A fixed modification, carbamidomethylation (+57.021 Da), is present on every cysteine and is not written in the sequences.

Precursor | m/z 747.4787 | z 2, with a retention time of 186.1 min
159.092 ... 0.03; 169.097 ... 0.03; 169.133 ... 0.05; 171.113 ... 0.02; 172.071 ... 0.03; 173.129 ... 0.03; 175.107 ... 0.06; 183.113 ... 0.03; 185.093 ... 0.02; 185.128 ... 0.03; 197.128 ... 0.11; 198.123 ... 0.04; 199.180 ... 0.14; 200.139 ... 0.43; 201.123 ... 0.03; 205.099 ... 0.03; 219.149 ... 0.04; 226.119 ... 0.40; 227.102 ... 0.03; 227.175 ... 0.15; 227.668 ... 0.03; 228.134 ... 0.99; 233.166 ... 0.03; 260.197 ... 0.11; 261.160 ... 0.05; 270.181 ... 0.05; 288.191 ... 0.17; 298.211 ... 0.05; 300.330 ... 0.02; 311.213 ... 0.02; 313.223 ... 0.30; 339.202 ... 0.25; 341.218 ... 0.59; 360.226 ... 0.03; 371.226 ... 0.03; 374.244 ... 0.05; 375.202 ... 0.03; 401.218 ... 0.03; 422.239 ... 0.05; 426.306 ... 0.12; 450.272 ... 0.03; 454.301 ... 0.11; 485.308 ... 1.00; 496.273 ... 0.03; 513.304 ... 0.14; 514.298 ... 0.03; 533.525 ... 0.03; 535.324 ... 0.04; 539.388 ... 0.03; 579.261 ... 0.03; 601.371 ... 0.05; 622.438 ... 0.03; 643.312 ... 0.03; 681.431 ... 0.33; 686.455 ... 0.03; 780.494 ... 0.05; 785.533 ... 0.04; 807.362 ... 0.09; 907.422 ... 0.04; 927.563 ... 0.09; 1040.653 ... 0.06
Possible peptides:
1. K[Formyl]AIIIFVPVPQLK (prob. 70%)
2. [Formyl]-KAIIIFVPVPQLK (prob. 5%)
3. something else (prob. 25%)
The peaks do not settle the modification site.
Measured neutral mass: 1492.943 Da
Peaks accounted for, assuming the first:
169.133: internal VP-CO
185.128: internal AI
197.128: internal VP
198.123: internal PQ-CO
199.180: internal II-CO
200.139: a2
226.119: internal PQ
227.175: internal II
228.134: b2
233.166: internal IF-CO
260.197: y2
261.160: internal IF
298.211: internal AII
313.223: a3
339.202: internal PQL
341.218: b3
360.226: internal IFV
371.226: y3-NH3
374.244: internal IIF
422.239: internal PVPQ
426.306: a4
454.301: b4
485.308: y4
535.324: internal PVPQL
681.431: y6
780.494: y7
927.563: y8
1040.653: y9

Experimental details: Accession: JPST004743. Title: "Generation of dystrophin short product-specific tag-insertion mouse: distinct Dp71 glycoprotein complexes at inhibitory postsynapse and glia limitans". Biological source: Mus musculus. The study built a mouse with a hemagglutinin (HA) tag inserted specifically into the short dystrophin product Dp71, to follow native Dp71 expression in the brain. Anti-HA pull-downs were used to find Dp71 binding partners in synaptic and glial complexes. The one run deposited comes from the tag-insertion (transgenic) mouse. Proteins were cut into peptides with trypsin. Acquisition details: instrument Q Exactive, fragmentation HCD.